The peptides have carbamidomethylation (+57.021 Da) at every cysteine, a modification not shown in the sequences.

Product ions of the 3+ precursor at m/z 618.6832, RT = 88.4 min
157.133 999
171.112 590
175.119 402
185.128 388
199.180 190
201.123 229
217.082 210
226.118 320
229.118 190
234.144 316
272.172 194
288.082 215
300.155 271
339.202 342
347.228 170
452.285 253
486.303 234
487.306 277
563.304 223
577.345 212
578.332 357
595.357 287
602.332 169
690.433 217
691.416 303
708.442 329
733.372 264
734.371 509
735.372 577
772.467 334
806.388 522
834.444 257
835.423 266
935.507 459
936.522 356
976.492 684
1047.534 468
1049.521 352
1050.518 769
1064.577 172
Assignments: 234.144: y2 +SK | 347.228: y3 +I | 563.304: y5 +TD | 806.388: y7 +DQ | 976.492: y9 +GL | 1047.534: y10 +A | 595.357: b6 | 708.442: b7 +I | 577.345: b6-18 | 578.332: b6-17 | 690.433: b7-18 | 691.416: b7-17 | 226.118: PAG internal | 339.202: PAGL internal | 452.285: PAGLI internal
Top candidate: QKPAGLIVAGLDQTDISK, probability 90%
Precursor mass error: +1.0 ppm | Bonds covered: 8 of 17 | Species: Ruegeria pomeroyi | Stretches of unproven order: Q1-L6, G10-L11, D12-Q13, T14-D15, S17-K18

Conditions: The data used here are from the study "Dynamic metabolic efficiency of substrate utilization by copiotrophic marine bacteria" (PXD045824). Species listed for the study: Alteromonas macleodii and Ruegeria pomeroyi DSS-3. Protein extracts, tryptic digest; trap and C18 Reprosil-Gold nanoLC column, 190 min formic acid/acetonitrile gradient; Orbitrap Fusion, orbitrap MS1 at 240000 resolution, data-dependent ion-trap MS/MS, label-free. Conditions of this sample: strain: DSS-3; material: cells; medium: acetate. Proteins were subjected to digestion with trypsin. The mass spectrometer was Orbitrap Fusion.